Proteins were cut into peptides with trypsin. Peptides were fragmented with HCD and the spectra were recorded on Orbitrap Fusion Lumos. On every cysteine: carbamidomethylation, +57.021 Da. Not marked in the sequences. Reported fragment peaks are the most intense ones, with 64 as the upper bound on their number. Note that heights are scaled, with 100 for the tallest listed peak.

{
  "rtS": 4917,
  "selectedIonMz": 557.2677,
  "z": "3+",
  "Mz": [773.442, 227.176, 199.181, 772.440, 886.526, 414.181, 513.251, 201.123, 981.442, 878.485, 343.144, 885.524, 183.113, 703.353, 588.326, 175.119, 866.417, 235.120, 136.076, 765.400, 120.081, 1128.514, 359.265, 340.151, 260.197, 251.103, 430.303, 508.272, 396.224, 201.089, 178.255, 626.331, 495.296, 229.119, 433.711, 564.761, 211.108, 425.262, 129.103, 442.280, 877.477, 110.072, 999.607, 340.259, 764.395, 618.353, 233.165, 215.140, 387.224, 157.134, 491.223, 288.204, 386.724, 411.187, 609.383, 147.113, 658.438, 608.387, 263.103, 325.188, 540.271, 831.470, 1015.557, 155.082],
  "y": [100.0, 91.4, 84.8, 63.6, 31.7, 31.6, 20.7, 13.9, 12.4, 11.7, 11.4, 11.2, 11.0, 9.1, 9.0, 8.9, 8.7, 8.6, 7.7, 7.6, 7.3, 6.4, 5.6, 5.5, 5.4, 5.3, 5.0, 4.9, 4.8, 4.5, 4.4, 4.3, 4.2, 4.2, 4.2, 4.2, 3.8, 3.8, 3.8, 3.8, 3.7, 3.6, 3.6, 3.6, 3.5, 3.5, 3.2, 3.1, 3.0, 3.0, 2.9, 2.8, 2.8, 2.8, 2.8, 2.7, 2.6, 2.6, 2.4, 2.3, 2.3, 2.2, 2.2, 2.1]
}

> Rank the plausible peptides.
* EVEALFDYDYHLR (almost certain)

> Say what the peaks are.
{"imm H": 110.072, "imm F": 120.081, "imm Y": 136.076, "y1": 175.119, "a2": 201.123, "b2-H2O": 211.108, "b2": 229.119, "y2": 288.204, "b3-H2O": 340.151, "b4-H2O": 411.187, "y3": 425.262, "y6(2+)": 433.711, "y7(2+)": 491.223, "y8(2+)": 564.761, "y4": 588.326, "y5": 703.353, "y6": 866.417, "y7": 981.442, "y8": 1128.514}

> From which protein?
Adenylosuccinate lyase (Moth_2052, Q2RGU1), residues 407 to 419 (other genes whose proteins hold it: 1).